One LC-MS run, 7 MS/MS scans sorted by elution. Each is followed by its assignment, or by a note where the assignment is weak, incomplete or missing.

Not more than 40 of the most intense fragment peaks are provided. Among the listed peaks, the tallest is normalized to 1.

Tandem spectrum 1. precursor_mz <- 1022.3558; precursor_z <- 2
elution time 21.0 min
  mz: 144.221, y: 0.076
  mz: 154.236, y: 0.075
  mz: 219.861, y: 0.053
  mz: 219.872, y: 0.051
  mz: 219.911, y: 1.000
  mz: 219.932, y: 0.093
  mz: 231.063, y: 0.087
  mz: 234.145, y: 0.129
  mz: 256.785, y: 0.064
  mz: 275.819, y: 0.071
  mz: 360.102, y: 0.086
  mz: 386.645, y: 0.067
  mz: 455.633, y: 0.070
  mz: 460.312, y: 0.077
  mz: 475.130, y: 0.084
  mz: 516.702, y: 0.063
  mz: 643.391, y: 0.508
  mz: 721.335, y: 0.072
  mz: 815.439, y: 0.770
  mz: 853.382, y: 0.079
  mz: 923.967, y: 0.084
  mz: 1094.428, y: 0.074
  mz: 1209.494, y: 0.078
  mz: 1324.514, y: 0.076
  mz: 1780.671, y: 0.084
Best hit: DDEDEDDDDEEKDDESK as its M+1 isotope
Conf.: near certain, 99%
Mods: none
Molecular formula: C76H111N19O47
Matched intensity: 17%
Cleavages seen: 8 of 16
Protein's organism: Drosophila melanogaster
Annotated peaks:
| m/z | ion |
|---|---|
| 234.15 | y2 |
| 231.06 | b2 |
| 360.10 | b3 |
| 475.13 | b4 |
| 1209.49 | y10 |
| 1324.51 | y11 |
| 1094.43 | y9 |
| 721.34 | y6 |

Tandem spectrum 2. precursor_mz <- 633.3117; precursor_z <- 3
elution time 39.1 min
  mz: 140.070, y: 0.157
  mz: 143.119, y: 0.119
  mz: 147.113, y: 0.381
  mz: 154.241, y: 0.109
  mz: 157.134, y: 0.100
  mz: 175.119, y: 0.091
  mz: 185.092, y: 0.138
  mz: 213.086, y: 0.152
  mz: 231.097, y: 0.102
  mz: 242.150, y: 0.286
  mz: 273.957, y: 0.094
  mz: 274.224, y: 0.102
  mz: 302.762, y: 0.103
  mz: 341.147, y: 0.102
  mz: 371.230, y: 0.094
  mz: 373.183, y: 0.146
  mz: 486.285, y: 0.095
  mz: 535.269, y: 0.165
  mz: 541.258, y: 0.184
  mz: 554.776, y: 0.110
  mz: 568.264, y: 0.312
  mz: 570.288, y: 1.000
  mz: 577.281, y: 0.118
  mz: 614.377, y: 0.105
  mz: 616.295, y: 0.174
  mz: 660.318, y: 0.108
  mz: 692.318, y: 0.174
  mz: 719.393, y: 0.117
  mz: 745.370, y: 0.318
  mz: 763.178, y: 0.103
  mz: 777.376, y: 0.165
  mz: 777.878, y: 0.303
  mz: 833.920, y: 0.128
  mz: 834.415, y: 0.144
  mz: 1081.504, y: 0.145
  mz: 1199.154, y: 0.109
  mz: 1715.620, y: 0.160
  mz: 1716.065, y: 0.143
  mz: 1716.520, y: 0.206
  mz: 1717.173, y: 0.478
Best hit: ETLGIM(+15.99)QHHDAITGTEK as its M+1 isotope
Conf.: near certain, 99%
Mods: oxidation on M6
Molecular formula: C79H129N23O29S
Matched intensity: 32%
Cleavages seen: 8 of 16
Protein's organism: Drosophila melanogaster
Annotated peaks:
| m/z | ion |
|---|---|
| 147.11 | y1 |
| 745.37 | y14-CH4SO++ |
| 777.88 | y14++ isotope |
| 692.32 | y12++ |
| 535.27 | y5 |
| 777.38 | y14++ |
| 213.09 | b2-H2O |
| 834.42 | y8 |
| 833.92 | y15++ |
| 719.39 | y7 |
| 554.78 | y10++ |
| 660.32 | y12-CH4SO++ |
| 231.10 | b2 |

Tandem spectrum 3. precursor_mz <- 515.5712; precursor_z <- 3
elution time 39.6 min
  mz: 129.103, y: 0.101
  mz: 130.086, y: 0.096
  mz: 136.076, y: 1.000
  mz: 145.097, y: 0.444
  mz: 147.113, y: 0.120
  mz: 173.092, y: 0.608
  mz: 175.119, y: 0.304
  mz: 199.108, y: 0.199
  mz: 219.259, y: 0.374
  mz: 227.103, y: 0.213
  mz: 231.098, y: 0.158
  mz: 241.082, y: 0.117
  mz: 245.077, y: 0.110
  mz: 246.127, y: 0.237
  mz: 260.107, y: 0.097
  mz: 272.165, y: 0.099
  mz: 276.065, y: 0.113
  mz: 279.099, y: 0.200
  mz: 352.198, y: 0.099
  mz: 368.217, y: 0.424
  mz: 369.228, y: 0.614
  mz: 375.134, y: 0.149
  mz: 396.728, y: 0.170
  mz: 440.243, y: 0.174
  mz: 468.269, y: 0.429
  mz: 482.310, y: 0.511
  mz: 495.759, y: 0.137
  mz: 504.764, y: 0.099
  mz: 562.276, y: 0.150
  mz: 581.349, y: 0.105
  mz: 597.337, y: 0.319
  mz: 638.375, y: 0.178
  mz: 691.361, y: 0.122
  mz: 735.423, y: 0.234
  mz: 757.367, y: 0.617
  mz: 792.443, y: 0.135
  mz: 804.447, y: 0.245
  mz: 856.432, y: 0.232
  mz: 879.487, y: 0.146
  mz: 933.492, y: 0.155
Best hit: EEYDESGPGIVH(+57.02)R
Conf.: likely, 75%
Annotated peaks:
| m/z | ion |
|---|---|
| 136.08 | immonium Y |
| 468.27 | y3 |
| 368.22 | y6++ |
| 175.12 | y1 |
| 735.42 | y6 |
| 638.38 | y5 |
| 440.24 | y8++ |
| 396.73 | y7++ |
| 231.10 | a2 |
| 562.28 | y10++ |
| 879.49 | y8 |
| 495.76 | y9-H2O++ |
| 792.44 | y7 |
| 241.08 | b2-H2O |
| 581.35 | y4 |
| 504.76 | y9++ |

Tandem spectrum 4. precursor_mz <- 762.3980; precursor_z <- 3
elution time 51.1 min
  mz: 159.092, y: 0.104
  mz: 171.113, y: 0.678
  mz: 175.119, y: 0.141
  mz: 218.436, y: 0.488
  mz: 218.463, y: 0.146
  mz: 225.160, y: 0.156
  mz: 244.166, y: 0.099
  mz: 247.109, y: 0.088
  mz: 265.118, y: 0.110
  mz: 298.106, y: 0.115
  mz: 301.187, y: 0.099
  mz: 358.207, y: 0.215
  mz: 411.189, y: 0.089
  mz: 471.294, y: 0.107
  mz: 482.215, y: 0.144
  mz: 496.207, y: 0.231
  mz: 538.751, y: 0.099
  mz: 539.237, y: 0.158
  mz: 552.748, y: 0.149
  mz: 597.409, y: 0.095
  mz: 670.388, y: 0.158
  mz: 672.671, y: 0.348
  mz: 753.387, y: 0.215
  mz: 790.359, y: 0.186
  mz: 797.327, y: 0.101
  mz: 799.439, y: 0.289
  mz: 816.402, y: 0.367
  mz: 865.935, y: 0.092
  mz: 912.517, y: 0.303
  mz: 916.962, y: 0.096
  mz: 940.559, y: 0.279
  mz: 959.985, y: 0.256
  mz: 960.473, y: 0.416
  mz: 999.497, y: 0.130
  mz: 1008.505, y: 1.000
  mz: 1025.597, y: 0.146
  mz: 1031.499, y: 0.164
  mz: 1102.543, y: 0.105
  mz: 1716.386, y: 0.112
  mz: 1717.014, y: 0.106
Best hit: VAVPSTVHC(+57.02)DH(+57.02)LIEAQIGGPK
Conf.: likely, 70%
Could also be: VAVPSTVHC(+57.02)D(+57.02)HLIEAQIGGPK (long shot, 5%)
Same sequence; the site is what is uncertain.
Annotated peaks for the first candidate:
| m/z | ion |
|---|---|
| 1008.51 | y18++ |
| 171.11 | b2 |
| 816.40 | y14++ |
| 672.67 | y18+++ |
| 912.52 | y9 |
| 799.44 | y8 |
| 959.99 | y17++ |
| 358.21 | y4 |
| 670.39 | y7 |
| 1025.60 | y10 |
| 999.50 | y18-H2O++ |
| 471.29 | y5 |
| 301.19 | y3 |
| 244.17 | y2 |
| 865.94 | y15++ |

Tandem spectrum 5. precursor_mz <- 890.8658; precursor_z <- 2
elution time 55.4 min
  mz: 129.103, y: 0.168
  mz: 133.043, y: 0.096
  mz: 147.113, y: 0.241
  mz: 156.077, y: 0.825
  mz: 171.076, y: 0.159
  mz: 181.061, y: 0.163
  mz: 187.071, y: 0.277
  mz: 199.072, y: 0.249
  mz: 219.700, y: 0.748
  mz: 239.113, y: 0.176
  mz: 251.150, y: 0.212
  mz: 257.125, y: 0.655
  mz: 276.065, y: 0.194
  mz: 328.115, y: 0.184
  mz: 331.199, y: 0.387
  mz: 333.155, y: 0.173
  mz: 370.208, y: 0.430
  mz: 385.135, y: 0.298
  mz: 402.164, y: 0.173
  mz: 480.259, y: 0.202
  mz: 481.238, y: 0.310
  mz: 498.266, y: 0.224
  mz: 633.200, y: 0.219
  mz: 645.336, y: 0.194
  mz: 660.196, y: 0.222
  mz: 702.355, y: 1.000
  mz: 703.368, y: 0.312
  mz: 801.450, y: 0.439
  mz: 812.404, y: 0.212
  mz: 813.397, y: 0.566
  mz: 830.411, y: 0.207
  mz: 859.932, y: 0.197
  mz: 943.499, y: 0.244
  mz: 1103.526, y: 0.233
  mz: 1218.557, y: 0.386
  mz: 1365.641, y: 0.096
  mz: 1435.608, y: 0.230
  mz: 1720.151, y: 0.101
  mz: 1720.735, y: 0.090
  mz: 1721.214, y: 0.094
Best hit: ESEGC(+57.02)DC(+57.02)LQGFQLTH
Conf.: near certain, 99%
Mods: carbamidomethylation on C5 and carbamidomethylation on C7
Molecular formula: C72H109N21O28S2
Matched intensity: 62%
Cleavages seen: 11 of 14
Protein's organism: Drosophila melanogaster
Annotated peaks:
| m/z | ion |
|---|---|
| 702.36 | y6 |
| 156.08 | y1 |
| 257.13 | y2 |
| 370.21 | y3 |
| 1218.56 | y10 |
| 481.24 | y4-NH3 |
| 385.14 | b4-H2O |
| 187.07 | EG internal |
| 199.07 | b2-H2O |
| 943.50 | y8 |
| 1103.53 | y9 |
| 1435.61 | y12 |
| 498.27 | y4 |
| 660.20 | b6-H2O |
| 812.40 | y7-H2O |
| 830.41 | y7 |
| 480.26 | y4-H2O |
| 645.34 | y5 |
| 276.07 | C(+57.02)D internal |
| 328.12 | b3-H2O |
| 239.11 | y2-H2O |
| 333.16 | QGF internal |
| 133.04 | immonium C(cam) |

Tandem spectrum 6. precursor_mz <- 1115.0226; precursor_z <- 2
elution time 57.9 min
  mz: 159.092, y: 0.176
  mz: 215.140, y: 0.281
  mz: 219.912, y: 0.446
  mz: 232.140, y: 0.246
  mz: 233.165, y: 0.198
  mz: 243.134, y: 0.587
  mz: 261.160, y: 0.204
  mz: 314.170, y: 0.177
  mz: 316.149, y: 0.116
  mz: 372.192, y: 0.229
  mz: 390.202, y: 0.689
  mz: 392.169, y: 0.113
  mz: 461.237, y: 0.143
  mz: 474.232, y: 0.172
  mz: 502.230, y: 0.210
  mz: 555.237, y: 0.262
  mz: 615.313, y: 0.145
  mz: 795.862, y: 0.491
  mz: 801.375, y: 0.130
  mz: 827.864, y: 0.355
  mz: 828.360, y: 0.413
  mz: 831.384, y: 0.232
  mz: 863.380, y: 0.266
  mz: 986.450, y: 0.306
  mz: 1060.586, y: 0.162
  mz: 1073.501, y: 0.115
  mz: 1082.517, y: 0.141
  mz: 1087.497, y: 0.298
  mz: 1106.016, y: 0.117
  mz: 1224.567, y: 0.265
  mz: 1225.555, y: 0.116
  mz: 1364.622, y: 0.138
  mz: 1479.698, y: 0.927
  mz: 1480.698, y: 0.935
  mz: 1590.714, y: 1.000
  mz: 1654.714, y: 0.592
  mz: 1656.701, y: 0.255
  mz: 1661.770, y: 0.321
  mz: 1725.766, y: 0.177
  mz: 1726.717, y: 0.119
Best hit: ELFIAPEGM(+15.99)HTGQFVYC(+57.02)GR as its M+1 isotope
Conf.: near certain, 99%
Mods: oxidation on M9 and carbamidomethylation on C17
Molecular formula: C99H146N26O29S2
Matched intensity: 63%
Cleavages seen: 11 of 18
Annotated peaks:
| m/z | ion |
|---|---|
| 1590.71 | y14-CH4SO |
| 390.20 | b3 |
| 1654.71 | y14 |
| 243.13 | b2 |
| 795.86 | y14-CH4SO++ |
| 828.36 | y14++ isotope |
| 827.86 | y14++ |
| 986.45 | y8 |
| 1087.50 | y9 |
| 215.14 | a2 |
| 863.38 | y15++ |
| 1224.57 | y10 |
| 555.24 | y4 |
| 232.14 | y2 |
| 831.38 | y15-CH4SO++ |
| 372.19 | b3-H2O |
| 261.16 | LF internal |
| 233.17 | LF-CO internal |
| 1725.77 | y15 |
| 1082.52 | precursor-CH4SO++ |
| 1364.62 | y12-CH4SO |
| 801.38 | y6 |
| 1106.02 | precursor-NH3++ |
| 392.17 | y3 |

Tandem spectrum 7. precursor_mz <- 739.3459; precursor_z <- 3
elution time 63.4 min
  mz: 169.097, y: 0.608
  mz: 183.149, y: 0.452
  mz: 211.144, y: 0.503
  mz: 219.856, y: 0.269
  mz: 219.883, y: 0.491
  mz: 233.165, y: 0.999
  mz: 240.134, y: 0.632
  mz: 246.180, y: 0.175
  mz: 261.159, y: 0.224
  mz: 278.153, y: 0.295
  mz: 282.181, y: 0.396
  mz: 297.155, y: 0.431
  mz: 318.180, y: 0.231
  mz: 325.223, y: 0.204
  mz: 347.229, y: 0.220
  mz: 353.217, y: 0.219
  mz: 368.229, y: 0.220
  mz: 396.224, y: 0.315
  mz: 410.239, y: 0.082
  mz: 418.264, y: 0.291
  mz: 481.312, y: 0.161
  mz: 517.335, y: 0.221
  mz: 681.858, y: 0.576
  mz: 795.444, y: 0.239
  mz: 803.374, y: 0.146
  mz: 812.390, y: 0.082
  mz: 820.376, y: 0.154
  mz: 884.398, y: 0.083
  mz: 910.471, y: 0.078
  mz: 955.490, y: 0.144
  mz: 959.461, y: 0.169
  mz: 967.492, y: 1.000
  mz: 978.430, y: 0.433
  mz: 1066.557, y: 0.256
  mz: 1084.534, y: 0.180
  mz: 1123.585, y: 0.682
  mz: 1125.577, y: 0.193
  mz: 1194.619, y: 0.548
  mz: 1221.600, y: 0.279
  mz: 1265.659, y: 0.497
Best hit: FLGMESC(+57.02)GIHETVYNSIMK
Conf.: very likely, 90%
Mods: carbamidomethylation on C7
Molecular formula: C96H150N24O30S3
Matched intensity: 21%
Cleavages seen: 7 of 18
Annotated peaks:
| m/z | ion |
|---|---|
| 233.17 | a2 |
| 978.43 | y17++ |
| 278.15 | y2 |
| 1221.60 | y10 |
| 318.18 | b3 |
| 261.16 | b2 |
| 1084.53 | y9 |
| 955.49 | y8 |
| 884.40 | y15++ |

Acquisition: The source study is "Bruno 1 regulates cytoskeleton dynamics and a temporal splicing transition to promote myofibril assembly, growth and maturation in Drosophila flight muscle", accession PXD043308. Organism(s): Drosophila melanogaster. Sample conditions: material: flight muscle. The protease here was trypsin. The spectra come from Q Exactive HF, and fragmentation was by HCD.